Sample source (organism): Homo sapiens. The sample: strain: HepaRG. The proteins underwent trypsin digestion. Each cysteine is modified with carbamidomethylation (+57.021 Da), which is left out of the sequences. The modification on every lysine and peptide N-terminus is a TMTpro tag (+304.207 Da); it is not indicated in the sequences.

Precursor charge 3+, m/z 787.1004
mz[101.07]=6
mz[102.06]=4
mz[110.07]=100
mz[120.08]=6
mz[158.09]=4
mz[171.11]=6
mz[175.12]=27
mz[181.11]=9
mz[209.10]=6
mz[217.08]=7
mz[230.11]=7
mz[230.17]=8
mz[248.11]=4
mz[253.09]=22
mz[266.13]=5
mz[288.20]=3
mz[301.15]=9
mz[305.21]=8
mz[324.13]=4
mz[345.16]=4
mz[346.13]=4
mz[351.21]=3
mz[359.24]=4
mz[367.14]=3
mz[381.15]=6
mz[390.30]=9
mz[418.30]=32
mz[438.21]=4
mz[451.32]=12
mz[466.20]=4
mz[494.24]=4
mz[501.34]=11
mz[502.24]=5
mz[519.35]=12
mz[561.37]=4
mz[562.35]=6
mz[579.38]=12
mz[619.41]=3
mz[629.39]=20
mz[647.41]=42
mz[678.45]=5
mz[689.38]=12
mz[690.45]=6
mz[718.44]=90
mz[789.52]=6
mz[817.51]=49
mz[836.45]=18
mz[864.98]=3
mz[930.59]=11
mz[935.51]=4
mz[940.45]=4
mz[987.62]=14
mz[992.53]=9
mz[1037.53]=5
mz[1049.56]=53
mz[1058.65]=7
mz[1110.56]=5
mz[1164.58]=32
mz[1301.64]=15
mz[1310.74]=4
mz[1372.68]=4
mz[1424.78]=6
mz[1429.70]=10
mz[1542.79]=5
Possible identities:
1. ITQAVLGAHDGGVFGLCALR [99%]
Formula: C98[13C]7H172N28[15N]2O29S; Share of listed intensity explained: 88%; Bond coverage: 17 of 19; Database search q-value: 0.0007; Protein match: Echinoderm microtubule-associated protein-like 2 (EML2, O95834); Residues: 285-304; Species: Homo sapiens; Neutral mass: 2358.279 Da
Fragment annotation:
mz,ion
101.07,imm Q
110.07,imm H
120.08,imm F
158.09,y1-NH3
171.11,internal-AV
175.12,y1
181.11,internal-AH-CO
209.10,internal-AH
230.11,internal-TQ
253.09,internal-HD
266.13,internal-GAH
288.20,y2
301.15,internal-TQA
305.21,cleaved tag
324.13,internal-AHD
345.16,internal-LCA
359.24,y3
367.14,internal-HDGG
381.15,internal-GAHD
390.30,a1
418.30,b1
501.34,b2-H2O
502.24,y4-NH3
519.35,b2
619.41,a3
629.39,b3-H2O
647.41,b3
689.38,y6
690.45,a4
718.44,b4
789.52,a5
817.51,b5
836.45,y7
930.59,b6
935.51,y8
987.62,b7
992.53,y9
1049.56,y10
1058.65,b8
1164.58,y11
1301.64,y12
1310.74,b10
1372.68,y13
1424.78,b12
1429.70,y14
1542.79,y15